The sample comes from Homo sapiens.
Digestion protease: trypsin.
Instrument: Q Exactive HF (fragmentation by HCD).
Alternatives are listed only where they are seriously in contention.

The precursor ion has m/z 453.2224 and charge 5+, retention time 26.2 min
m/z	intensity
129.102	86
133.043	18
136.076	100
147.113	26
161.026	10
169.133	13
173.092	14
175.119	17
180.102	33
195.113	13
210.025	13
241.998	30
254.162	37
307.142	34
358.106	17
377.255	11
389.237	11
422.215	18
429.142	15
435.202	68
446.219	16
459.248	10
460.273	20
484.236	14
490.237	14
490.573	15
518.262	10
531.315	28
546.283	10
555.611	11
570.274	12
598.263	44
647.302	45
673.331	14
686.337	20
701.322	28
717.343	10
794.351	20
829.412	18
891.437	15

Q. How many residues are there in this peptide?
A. 20 residues.

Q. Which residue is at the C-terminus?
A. Lysine (K).

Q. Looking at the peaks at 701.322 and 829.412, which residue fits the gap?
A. The spacing of 128.090 matches lysine (K), whose residue mass is 128.095.

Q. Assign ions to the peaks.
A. 147.113 is y1 +K | 307.142 is y2 +C(cam) | 435.202 is y4 +GA | 598.263 is y5 +Y | 891.437 is y8 +PPV | 446.219 is y8++ | 717.343 is y13++ | 254.162 is b2 +RP | 570.274 is b5 +MGQ | 701.322 is b6 +M | 829.412 is b7 +K | 686.337 is b12++ | 490.237 is b13+++ +P | 555.611 is b15+++ +PV | 129.102 is y1-H2O | 195.113 is internal PP | 133.043 is imm C(cam) | 136.076 is imm Y | 490.573 is b13+++ iso1

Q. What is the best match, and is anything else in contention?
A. RPMGQMKPDDSKPPVYGAC(cam)K
P(correct): 0.99

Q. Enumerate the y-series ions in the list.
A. y1, y2, y4, y5, y8 and y13.

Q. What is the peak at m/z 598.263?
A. Peak m/z 598.263 -> y5: the last 5 residues (YGACK), charge 1+.